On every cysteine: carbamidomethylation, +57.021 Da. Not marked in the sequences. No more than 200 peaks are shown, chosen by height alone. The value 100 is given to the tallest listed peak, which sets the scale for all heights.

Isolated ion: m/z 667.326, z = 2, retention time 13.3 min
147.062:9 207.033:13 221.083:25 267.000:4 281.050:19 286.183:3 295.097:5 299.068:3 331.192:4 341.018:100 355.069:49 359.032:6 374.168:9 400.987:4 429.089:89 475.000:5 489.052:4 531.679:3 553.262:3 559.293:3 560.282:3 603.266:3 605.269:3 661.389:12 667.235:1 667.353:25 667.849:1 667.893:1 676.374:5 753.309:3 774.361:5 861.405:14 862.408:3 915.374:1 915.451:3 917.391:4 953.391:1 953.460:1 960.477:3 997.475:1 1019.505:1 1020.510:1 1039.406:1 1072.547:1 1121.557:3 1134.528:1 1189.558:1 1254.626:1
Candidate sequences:
#1 (-17.03)-QYVVSGASNNPSK (fairly high, 90%)
PTMs: cyclisation to pyroglutamate on the N-terminus; Intensity explained: 9%; Bond coverage: 5 of 12; Residues the ladder does not order: Q1-V3, G6-S8, P11-K13
Marked peaks: 331.192 [y3+] | 559.293 [y5+] | 774.361 [y8+] | 861.405 [y9+] | 960.477 [y10+] | 374.168 [b3+] | 560.282 [b5+] | 862.408 [y9+ isotope]

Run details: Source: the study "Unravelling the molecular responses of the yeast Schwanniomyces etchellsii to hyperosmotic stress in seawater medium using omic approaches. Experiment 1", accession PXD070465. Recorded for this sample: organism: Schwanniomyces etchellsii; strain: CECT 11406; material: yeast cells. The protease used was trypsin. Acquisition was done on TripleTOF 6600+.